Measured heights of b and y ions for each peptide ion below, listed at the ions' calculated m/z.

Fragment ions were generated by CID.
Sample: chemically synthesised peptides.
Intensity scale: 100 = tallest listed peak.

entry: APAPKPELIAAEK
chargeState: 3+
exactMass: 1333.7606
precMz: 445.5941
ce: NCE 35
moz: [169.0972, 240.1343, 266.1605, 347.1925, 402.7343, 418.2296, 459.2764, 494.7949, 499.7977, 531.3137, 548.3240, 583.8426, 594.8348, 632.3690, 804.4614, 870.4931]
intensity: [16, 10, 6, 6, 16, 29, 6, 3, 10, 10, 87, 100, 3, 45, 10, 10]
label: ["b2", "b3", "y5 2+", "y3", "b8 2+", "y4", "b9 2+", "b10 2+", "y9 2+", "y5", "y10 2+", "y11 2+", "b12 2+", "y12 2+", "b8", "y8"]

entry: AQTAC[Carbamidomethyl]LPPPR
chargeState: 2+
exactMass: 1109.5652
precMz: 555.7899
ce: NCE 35
moz: [200.1030, 272.1717, 301.1506, 369.2245, 370.1996, 372.1878, 456.2420, 466.2773, 520.2713, 532.2184, 579.3613, 645.3025, 739.3920, 742.3552, 810.4291, 839.4080, 911.4767]
intensity: [7, 2, 4, 15, 3, 3, 4, 100, 2, 5, 10, 38, 19, 9, 14, 1, 32]
label: ["b2", "y2", "b3", "y3", "y6 2+", "b4", "y8 2+", "y4", "y9 2+", "b5", "y5", "b6", "y6", "b7", "y7", "b8", "y8"]

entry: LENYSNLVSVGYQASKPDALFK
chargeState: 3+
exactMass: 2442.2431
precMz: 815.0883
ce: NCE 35
moz: [243.1339, 357.1768, 407.2653, 453.2582, 478.3024, 488.7767, 520.2402, 607.2722, 634.3377, 662.8484, 690.3821, 712.3826, 721.3151, 755.8986, 805.4329, 818.4771, 834.3992, 861.9749, 905.5091, 918.9963, 933.4677, 962.5124, 976.5462, 983.4813, 1020.4996, 1044.0441, 1075.5419, 1101.0656, 1104.6047, 1119.5681, 1149.0760, 1165.5868]
intensity: [2, 3, 1, 1, 3, 1, 4, 2, 3, 7, 4, 7, 3, 21, 30, 1, 3, 12, 3, 22, 3, 61, 3, 2, 2, 27, 2, 100, 2, 1, 1, 6]
label: ["b2", "b3", "y3", "y8 2+", "y4", "y9 2+", "b4", "b5", "y11 2+", "y12 2+", "y6", "y13 2+", "b6", "y14 2+", "y15 2+", "y7", "b7", "y16 2+", "y8", "y17 2+", "b8", "y18 2+", "y9", "b18 2+", "b9", "y19 2+", "b20 2+", "y20 2+", "y10", "b10", "b21 2+", "y21 2+"]

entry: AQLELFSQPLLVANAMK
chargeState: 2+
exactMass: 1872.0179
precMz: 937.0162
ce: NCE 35
moz: [313.1870, 349.1904, 442.2296, 463.2333, 534.2704, 555.3137, 633.3389, 702.3821, 746.4229, 789.4141, 837.4684, 859.5070, 917.4727, 956.5598, 1084.6183, 1127.6095, 1171.6504, 1240.6936, 1318.7188, 1339.7620, 1410.7991, 1431.8029, 1524.8420, 1560.8455, 1595.8792, 1673.9294, 1726.9197]
intensity: [1, 2, 3, 5, 17, 7, 16, 14, 7, 9, 6, 2, 36, 100, 22, 3, 44, 11, 34, 14, 4, 11, 2, 4, 2, 1, 3]
label: ["b3", "y3", "b4", "y4", "y5", "b5", "y6", "b6", "y7", "b7", "y15 2+", "y8", "b8", "y9", "y10", "b10", "y11", "b11", "y12", "b12", "b13", "y13", "b14", "y14", "b15", "y15", "b16"]

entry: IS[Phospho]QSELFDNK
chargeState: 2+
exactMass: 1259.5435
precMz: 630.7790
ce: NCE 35
moz: [261.1557, 281.0897, 376.1827, 409.1483, 426.7085, 490.7378, 496.1803, 523.2511, 574.2370, 625.2229, 636.3351, 738.3069, 765.3777, 852.4098, 885.3754, 980.4683, 1000.4023, 1114.4452, 1147.4667]
intensity: [100, 9, 73, 11, 3, 17, 7, 93, 68, 2, 25, 10, 24, 51, 15, 26, 43, 12, 11]
label: ["y2", "b2", "y3", "b3", "y7 2+", "y8 2+", "b4", "y4", "y9 2+", "b5", "y5", "b6", "y6", "y7", "b7", "y8", "b8", "b9", "y9"]

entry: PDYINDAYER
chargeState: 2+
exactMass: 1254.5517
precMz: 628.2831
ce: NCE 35
moz: [213.0870, 304.1616, 327.1481, 376.1503, 440.7116, 467.2249, 489.2344, 522.2433, 538.2620, 579.7567, 603.2773, 653.2889, 718.3043, 767.3318, 789.3414, 880.4159, 952.4047, 1043.4792, 1081.4473, 1158.5062]
intensity: [17, 4, 4, 40, 5, 20, 14, 3, 35, 5, 8, 18, 16, 100, 4, 39, 2, 42, 4, 14]
label: ["b2", "y2", "y5 2+", "b3", "y7 2+", "y3", "b4", "y8 2+", "y4", "y9 2+", "b5", "y5", "b6", "y6", "b7", "y7", "b8", "y8", "b9", "y9"]

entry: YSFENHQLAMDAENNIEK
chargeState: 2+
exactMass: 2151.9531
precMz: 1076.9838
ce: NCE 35
moz: [389.2395, 503.2824, 527.2136, 617.3253, 624.3005, 641.2566, 688.3297, 746.3679, 756.8592, 768.8248, 778.3155, 813.8807, 817.4050, 825.8463, 878.4020, 882.8677, 906.3741, 932.4319, 939.4098, 951.9362, 995.4521, 1003.9311, 1019.4581, 1063.4724, 1090.4952, 1134.5095, 1221.5358, 1247.5936, 1336.5626, 1375.6522, 1407.5997, 1512.7111, 1536.6423, 1626.7540, 1650.6853, 1755.7966, 1764.7283, 1877.8123, 1989.8971]
intensity: [3, 6, 5, 26, 2, 4, 1, 15, 7, 2, 35, 22, 96, 5, 13, 6, 51, 55, 13, 40, 19, 12, 64, 47, 36, 100, 44, 85, 80, 43, 19, 30, 28, 11, 11, 2, 9, 18, 2]
label: ["y3", "y4", "b4", "y5", "y11 2+", "b5", "y12 2+", "y6", "y13 2+", "b13 2+", "b6", "y14 2+", "y7", "b14 2+", "y15 2+", "b15 2+", "b7", "y8", "b16 2+", "y16 2+", "y17 2+", "b17 2+", "b8", "y9", "b9", "y10", "b10", "y11", "b11", "y12", "b12", "y13", "b13", "y14", "b14", "y15", "b15", "b16", "y17"]

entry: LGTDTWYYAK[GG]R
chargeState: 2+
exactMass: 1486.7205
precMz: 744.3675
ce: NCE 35
moz: [272.1605, 387.1874, 417.2568, 488.2939, 551.2775, 608.7909, 651.3573, 657.3117, 659.3148, 674.3144, 687.8255, 814.4206, 837.3777, 1000.4999, 1071.4781, 1101.5476, 1216.5746, 1313.6161]
intensity: [2, 13, 20, 46, 5, 7, 87, 6, 16, 13, 24, 100, 10, 56, 3, 24, 5, 11]
label: ["b3", "b4", "y2", "y3", "y7 2+", "y8 2+", "y4", "b10 2+", "y9 2+", "b6", "y10 2+", "y5", "b7", "y6", "b9", "y7", "y8", "b10"]

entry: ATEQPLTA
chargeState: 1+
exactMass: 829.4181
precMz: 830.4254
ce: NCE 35
moz: [401.2395, 430.1932, 527.2460, 529.2980, 640.3301, 658.3406, 741.3777]
intensity: [90, 9, 4, 12, 50, 5, 100]
label: ["y4", "b4", "b5", "y5", "b6", "y6", "b7"]

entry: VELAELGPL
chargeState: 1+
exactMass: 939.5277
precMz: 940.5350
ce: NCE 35
moz: [286.1761, 342.2024, 399.2602, 413.2395, 528.3028, 542.2820, 599.3399, 655.3661, 712.4240, 809.4404, 841.4666]
intensity: [1, 3, 6, 3, 7, 12, 15, 57, 100, 11, 4]
label: ["y3", "b3", "y4", "b4", "y5", "b5", "y6", "b6", "y7", "b8", "y8"]